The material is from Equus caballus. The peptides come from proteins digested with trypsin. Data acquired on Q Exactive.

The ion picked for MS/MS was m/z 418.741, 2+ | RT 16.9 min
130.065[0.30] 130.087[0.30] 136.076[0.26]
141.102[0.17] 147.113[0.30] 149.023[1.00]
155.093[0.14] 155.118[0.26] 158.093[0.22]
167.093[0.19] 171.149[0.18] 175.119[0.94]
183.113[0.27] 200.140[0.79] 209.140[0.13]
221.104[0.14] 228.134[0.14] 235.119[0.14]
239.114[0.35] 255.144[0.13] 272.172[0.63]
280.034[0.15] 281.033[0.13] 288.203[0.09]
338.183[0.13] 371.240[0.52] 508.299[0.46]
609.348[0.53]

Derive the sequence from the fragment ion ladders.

A precursor at m/z 418.741 with charge 2+ means a neutral mass of 835.467 Da.

y series from the C-terminal end, starting value H2O + H+ (19.018):
y1 175.119: +156.101 = R
y2 272.172: +97.053 = P
y3 371.240: +99.068 = V
y4 508.299: +137.059 = H
y5 609.348: +101.049 = T
Delta mass, final y ion to intact peptide (MH+): 227.13 = a gap (could be A + R, or L/I + N, or Q + V, in either order)

Sequence with mass gaps: <227.13>THVPR.

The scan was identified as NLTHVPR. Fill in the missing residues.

227.13 Da is NL, whose residues add up to 227.127.
Calculated mass 835.466 Da; observed 835.467 Da.

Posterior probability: 99%
Explained peaks: [(175.119, "y1"), (200.140, "a2"), (272.172, "y2"), (609.348, "y5"), (371.240, "y3"), (508.299, "y4"), (239.114, "internal TH"), (158.093, "y1-17"), (221.104, "internal TH-18"), (228.134, "b2"), (255.144, "y2-17"), (338.183, "internal THV")]